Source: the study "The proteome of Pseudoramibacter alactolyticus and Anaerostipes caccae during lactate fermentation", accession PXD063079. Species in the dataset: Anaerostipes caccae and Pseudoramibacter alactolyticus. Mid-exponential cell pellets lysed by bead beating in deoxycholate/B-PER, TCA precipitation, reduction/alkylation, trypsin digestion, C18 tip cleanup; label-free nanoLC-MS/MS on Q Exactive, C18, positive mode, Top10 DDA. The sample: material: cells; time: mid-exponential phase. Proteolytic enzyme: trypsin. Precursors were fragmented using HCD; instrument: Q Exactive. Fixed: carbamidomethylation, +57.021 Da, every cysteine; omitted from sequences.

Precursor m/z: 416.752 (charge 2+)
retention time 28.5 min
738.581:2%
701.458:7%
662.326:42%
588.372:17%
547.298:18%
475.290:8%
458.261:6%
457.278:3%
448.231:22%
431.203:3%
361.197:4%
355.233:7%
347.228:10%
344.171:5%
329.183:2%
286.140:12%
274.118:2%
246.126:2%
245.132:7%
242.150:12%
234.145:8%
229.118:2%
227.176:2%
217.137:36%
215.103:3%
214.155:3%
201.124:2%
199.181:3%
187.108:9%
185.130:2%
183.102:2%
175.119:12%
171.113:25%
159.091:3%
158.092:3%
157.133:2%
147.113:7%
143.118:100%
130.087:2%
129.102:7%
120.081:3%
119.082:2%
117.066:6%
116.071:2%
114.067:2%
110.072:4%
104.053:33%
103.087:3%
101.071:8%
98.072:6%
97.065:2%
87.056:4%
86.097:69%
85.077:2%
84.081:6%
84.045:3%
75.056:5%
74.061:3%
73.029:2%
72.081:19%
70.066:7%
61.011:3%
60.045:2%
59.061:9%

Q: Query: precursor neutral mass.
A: In daltons, 831.489, from (m/z − 1.00728) × 2.

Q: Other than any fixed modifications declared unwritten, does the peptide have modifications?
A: No modifications to list.

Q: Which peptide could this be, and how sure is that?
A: MLIQLSK
Reliability: high, 99%

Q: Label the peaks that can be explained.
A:
ion	m/z
imm(S)	60.045
imm(Q-NH3)	84.045
imm(K-NH3)	84.081
imm(L/I)	86.097
imm(Q)	101.071
imm(M)	104.053
y1-H2O	129.102
y1-NH3	130.087
y1	147.113
a2	217.137
y2	234.145
b2	245.132
int(QLS)	329.183
y3	347.228
int(LIQ)	355.233
y4-H2O	457.278
y4-NH3	458.261
y4	475.290
y5	588.372
y6	701.458
Likely co-fragmented peptide: GLDVSWR, charge 2, m/z 416.72; its peaks: b2 171.113, y1 175.119, b3 286.140, y2 361.197, y3 448.231, y4 547.298, y5 662.326